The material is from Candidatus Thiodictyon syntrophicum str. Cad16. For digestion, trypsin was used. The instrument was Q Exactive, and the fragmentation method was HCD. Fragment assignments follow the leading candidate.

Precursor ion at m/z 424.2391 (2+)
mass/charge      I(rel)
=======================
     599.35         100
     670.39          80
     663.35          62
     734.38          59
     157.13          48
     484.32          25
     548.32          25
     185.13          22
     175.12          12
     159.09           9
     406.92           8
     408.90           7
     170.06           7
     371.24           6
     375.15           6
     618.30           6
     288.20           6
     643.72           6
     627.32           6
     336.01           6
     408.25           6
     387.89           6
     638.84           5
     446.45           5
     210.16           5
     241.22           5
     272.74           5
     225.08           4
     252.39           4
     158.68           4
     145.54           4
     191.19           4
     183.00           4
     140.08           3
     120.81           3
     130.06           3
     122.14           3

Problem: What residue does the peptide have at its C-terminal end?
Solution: R, that is, arginine.

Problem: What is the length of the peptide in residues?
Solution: 7 residues.

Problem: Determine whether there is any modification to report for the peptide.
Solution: Affirmative: oxidation on M5.

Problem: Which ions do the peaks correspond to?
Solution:
| m/z | ion |
|---|---|
| 175.12 | y1 |
| 288.20 | y2 |
| 548.32 | y4 |
| 663.35 | y5 |
| 734.38 | y6 |
| 185.13 | b2 |
| 371.24 | y3-CH4SO |
| 484.32 | y4-CH4SO |
| 599.35 | y5-CH4SO |
| 670.39 | y6-CH4SO |
| 157.13 | a2 |

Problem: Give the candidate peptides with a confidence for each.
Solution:
* LADLM[Oxidation]LR [99%]

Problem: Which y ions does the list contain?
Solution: y1, y2, y4, y5 and y6.